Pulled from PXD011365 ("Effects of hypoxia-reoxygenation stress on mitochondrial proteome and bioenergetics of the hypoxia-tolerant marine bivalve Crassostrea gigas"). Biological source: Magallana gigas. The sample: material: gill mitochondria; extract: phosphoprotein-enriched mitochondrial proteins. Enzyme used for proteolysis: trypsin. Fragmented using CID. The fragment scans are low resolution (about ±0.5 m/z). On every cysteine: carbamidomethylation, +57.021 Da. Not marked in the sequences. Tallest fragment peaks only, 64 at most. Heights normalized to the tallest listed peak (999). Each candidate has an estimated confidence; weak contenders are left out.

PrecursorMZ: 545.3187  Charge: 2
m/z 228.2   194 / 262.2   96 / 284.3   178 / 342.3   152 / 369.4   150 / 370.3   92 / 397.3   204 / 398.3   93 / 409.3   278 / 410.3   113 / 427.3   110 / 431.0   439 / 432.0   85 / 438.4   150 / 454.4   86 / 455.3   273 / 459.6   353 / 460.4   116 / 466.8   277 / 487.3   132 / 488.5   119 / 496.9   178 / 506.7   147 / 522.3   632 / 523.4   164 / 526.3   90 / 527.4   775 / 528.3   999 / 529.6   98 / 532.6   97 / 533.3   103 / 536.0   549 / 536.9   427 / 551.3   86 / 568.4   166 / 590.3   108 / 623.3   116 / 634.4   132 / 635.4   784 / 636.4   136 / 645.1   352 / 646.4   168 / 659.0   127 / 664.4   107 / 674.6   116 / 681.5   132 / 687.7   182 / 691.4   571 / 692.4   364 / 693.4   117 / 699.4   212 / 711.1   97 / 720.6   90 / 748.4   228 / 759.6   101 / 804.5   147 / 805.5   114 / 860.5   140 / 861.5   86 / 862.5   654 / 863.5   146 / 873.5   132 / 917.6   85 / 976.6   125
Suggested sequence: LNNLILFDK
Estimated confidence: 99%
PTMs: none | Molecular formula: C51H84N12O14 | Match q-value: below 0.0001 | Observed mass: 1088.623 Da | Order not fixed by the main ion series: D8-K9
Fragment annotation: y_5 (635.4); y_7 (862.5); y_4 (522.3); prec-H2O++ (536.0); y_3 (409.3); b_4 (455.3); y_6 (748.4); b_2 (228.2); b_5 (568.4); y_4 isotope (523.4); b_3 (342.3); y_7 isotope (863.5); y_5 isotope (636.4); b_6 (681.5); y_8 (976.6); b_6-NH3 (664.4); y_2 (262.2); b_5-NH3 (551.3)